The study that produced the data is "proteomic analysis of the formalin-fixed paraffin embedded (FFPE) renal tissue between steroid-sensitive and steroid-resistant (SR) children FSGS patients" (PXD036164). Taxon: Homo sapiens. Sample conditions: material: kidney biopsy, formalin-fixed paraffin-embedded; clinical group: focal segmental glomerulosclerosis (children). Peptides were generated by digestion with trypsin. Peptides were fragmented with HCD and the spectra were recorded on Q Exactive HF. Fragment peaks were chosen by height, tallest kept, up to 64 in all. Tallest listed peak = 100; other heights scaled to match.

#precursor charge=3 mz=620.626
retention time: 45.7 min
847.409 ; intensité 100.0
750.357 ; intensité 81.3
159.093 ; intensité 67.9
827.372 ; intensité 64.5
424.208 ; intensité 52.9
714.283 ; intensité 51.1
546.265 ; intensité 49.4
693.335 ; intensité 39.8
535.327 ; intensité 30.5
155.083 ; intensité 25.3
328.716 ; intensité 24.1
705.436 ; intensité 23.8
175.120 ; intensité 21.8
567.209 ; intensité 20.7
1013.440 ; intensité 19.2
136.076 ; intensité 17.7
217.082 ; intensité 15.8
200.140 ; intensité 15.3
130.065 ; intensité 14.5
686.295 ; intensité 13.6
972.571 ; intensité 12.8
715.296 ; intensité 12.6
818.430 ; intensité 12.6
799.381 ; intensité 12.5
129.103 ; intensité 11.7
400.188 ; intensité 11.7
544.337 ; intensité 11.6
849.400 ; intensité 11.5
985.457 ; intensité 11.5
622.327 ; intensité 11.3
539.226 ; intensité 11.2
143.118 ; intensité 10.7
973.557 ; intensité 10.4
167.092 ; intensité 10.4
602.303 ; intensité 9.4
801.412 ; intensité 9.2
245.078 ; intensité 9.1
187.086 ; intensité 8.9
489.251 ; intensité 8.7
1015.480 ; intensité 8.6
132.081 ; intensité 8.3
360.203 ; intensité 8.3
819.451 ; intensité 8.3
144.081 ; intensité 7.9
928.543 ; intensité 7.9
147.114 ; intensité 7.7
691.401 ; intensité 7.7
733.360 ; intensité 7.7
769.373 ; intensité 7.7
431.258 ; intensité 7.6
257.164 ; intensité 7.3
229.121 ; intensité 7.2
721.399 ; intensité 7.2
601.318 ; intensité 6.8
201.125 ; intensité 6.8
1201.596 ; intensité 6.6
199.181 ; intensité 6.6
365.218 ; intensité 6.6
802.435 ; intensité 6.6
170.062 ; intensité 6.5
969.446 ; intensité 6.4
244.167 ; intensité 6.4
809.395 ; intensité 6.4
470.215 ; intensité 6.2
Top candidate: DEAGH[+57.0215]FLWPGFGENAR
Probability correct: 65%
Close rivals: none of these (35%)
Neutral mass: 1858.856 Da
Fragment matches: 847.409 y8 | 750.357 y7 | 159.093 Imm-W | 827.372 b7 | 424.208 y8^2 | 714.283 b6 | 546.265 y5 | 693.335 y6 | 155.083 internal PG | 175.120 y1 | 1013.440 b8 | 217.082 a2 | 686.295 a6 | 799.381 y14-H2O^2 | 985.457 a8 | 245.078 b2 | 1015.480 y9-H2O | 360.203 y3 | 470.215 internal AGH[+57.0215]F